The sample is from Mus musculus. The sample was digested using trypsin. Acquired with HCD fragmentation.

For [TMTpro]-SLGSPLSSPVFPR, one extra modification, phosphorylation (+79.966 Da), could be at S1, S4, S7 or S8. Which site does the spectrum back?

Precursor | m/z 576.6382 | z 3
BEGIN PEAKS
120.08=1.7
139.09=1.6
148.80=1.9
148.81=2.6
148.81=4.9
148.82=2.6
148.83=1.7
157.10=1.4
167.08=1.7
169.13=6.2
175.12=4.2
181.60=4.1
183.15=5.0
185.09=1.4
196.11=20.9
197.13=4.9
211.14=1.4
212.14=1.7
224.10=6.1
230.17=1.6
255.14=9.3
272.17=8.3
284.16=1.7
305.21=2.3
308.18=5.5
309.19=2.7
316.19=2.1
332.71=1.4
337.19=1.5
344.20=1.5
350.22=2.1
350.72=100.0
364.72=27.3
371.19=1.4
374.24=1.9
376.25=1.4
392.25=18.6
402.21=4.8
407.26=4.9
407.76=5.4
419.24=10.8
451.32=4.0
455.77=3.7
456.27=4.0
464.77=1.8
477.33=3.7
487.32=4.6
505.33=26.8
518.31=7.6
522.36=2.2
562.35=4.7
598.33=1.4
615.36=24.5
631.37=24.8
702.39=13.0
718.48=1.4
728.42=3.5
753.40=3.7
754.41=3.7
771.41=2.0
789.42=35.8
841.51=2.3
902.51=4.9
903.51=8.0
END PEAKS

The location is S4: [TMTpro]-SLGS[Phospho]PLSSPVFPR. b1 at 392.25, b2 at 505.33 and b3 at 562.35: consistent with S4, not with S1. S4 accounts for y7 at 789.42 and y8 at 902.51, which S7 cannot do. S4, not S8, is consistent with y6 at 702.39, y7 at 789.42 and y8 at 902.51.

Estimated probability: 0.99
Assignments: y7 (789.42), b2 (505.33), b4-H3PO4 (631.37), y5 (615.36), b1 (392.25), y6 (702.39), y3 (419.24), y2-NH3 (255.14), y2 (272.17), y4 (518.31), internal-PV-CO (169.13), y5^2 (308.18), internal-PL-CO (183.15), y8 (902.51), internal-PV (197.13), y3-NH3 (402.21), b3 (562.35), b2-H2O (487.32), y1 (175.12), a2 (477.33), b5-H3PO4 (728.42), cleaved tag (305.21), b6-H3PO4 (841.51), y7-H2O (771.41), internal-SP-H2O (167.08), internal-SPV (284.16), imm. F (120.08), internal-PVF (344.20), internal-PL (211.14), internal-SP (185.09), internal-SP-CO (157.10), internal-SSPV (371.19), y5-NH3 (598.33)